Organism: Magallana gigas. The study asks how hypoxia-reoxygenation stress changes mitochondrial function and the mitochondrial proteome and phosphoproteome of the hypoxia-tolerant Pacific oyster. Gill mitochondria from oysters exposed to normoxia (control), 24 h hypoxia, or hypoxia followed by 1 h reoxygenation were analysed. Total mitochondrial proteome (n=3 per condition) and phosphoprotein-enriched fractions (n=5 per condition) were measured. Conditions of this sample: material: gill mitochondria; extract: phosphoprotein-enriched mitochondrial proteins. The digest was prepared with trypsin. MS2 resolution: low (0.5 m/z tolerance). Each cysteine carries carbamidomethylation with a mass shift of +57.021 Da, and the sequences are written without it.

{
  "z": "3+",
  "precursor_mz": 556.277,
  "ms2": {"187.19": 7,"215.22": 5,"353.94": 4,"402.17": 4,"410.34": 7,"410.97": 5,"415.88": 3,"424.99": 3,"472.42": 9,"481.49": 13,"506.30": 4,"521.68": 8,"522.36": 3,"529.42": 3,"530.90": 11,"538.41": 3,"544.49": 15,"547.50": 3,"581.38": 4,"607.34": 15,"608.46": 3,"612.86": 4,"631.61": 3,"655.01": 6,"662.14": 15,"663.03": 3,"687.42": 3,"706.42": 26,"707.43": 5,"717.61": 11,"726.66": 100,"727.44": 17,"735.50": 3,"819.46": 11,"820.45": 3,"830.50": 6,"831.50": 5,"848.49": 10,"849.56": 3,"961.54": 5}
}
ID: SGTIFDNILVTDDEK
Certainty: good, 90%
Modifications: none | Theoretical neutral mass: 1665.8097 Da | Explained intensity: 39% | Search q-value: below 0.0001 | Order taken from the database: S1-I4, F5-N7, T11-K15
Ions assigned: 410.34 [y7++] | 415.88 [b8-H2O++] | 424.99 [b8++] | 472.42 [b9-H2O++] | 481.49 [b9++] | 530.90 [b10++] | 607.34 [y5] | 608.46 [y5 iso1] | 655.01 [y11++] | 687.42 [b13-H2O++] | 706.42 [y6] | 707.43 [y6 iso1] | 735.50 [b7] | 819.46 [y7] | 820.45 [y7 iso1] | 830.50 [b8-H2O] | 848.49 [b8] | 849.56 [b8 iso1] | 961.54 [b9]